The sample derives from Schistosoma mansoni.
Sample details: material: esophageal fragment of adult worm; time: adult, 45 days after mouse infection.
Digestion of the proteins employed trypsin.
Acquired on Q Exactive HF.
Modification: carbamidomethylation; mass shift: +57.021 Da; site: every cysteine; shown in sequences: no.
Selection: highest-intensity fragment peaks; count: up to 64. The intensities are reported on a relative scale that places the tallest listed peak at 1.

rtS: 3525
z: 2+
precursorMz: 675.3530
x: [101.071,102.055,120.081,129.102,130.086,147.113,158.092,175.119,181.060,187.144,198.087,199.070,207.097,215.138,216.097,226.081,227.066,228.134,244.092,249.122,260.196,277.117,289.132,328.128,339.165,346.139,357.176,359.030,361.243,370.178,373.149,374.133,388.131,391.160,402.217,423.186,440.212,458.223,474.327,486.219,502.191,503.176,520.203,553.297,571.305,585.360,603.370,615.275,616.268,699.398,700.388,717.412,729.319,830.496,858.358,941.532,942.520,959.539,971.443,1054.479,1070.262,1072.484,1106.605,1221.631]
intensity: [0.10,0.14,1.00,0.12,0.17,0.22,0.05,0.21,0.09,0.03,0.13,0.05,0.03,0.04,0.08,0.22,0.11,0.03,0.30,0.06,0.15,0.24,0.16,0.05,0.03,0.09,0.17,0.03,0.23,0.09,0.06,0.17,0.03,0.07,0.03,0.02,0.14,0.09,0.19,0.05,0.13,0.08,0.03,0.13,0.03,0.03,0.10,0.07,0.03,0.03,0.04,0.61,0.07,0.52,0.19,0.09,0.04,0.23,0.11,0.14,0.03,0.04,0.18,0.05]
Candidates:
  QDFEINELTIK (confidence 0.99)
Monoisotopic mass: 1348.6874 Da
Share of listed intensity explained: 81%
Bond coverage: 10 of 10
Observed mass: 1348.691 Da
Fragment assignments: 120.081 imm. F, 717.412 y6, 830.496 y7, 244.092 b2, 277.117 FE internal, 361.243 y3, 959.539 y8, 147.113 y1, 226.081 b2-H2O, 474.327 y4, 858.358 b7-H2O, 1106.605 y9, 130.086 y1-NH3, 357.176 EIN internal, 374.133 b3-NH3, 260.196 y2, 102.055 imm. E, 502.191 b4-H2O, 129.102 y1-H2O, 971.443 b8-H2O, 227.066 b2-NH3, 101.071 a1, 603.370 y5, 941.532 y8-H2O, 458.223 NELT internal, 216.097 a2, 503.176 b4-NH3, 729.319 b6-H2O, 615.275 b5-H2O, 391.160 b3, 249.122 FE-CO internal, 373.149 b3-H2O, 1221.631 y10, 486.219 EINE internal, 215.138 LT internal, 700.388 y6-NH3, 1072.484 b9-H2O, 187.144 LT-CO internal, 585.360 y5-H2O, 520.203 b4, 339.165 EIN-H2O internal, 699.398 y6-H2O, 228.134 IN internal